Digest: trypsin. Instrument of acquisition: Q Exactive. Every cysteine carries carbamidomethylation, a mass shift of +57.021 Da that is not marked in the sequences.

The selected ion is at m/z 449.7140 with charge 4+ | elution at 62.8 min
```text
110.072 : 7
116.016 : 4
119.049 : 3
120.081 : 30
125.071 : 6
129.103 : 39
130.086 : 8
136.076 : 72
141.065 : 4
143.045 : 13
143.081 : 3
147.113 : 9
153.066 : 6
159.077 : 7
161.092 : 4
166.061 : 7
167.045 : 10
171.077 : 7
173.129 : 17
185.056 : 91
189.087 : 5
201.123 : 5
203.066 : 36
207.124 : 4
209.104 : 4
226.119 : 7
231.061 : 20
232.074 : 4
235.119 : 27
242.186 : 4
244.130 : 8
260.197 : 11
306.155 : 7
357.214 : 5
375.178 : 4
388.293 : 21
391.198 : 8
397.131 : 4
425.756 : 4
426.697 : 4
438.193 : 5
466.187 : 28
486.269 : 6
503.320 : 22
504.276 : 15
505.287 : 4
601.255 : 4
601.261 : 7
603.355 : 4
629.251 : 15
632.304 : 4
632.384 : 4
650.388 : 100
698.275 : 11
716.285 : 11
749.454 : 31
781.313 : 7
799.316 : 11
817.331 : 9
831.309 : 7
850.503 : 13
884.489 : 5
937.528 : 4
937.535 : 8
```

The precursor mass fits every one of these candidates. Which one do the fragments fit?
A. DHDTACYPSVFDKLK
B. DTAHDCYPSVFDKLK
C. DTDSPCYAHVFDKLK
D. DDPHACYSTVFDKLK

D, peptide DDPHACYSTVFDKLK. b and y ions matched in the spectrum: 6 for A, 6 for B, 6 for C and 10 for D.

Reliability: 0.99
Ion assignments: 110.072 is Imm-H, 120.081 is Imm-F, 129.103 is y1-H2O, 130.086 is y1-NH3, 136.076 is Imm-Y, 147.113 is y1, 161.092 is int ST-CO, 171.077 is int ST-H2O, 173.129 is int TV-CO, 189.087 is int ST, 201.123 is int TV, 203.066 is a2, 207.124 is int PH-CO, 209.104 is int HA, 231.061 is b2, 232.074 is int AC, 235.119 is int PH, 242.186 is y2-H2O, 244.130 is int DK, 260.197 is y2, 306.155 is int PHA, 357.214 is int DKL, 388.293 is y3, 391.198 is int FDK, 425.756 is y7++, 466.187 is int PHAC, 503.320 is y4, 629.251 is int PHACY, 650.388 is y5, 716.285 is int PHACYS, 749.454 is y6, 850.503 is y7, 937.535 is y8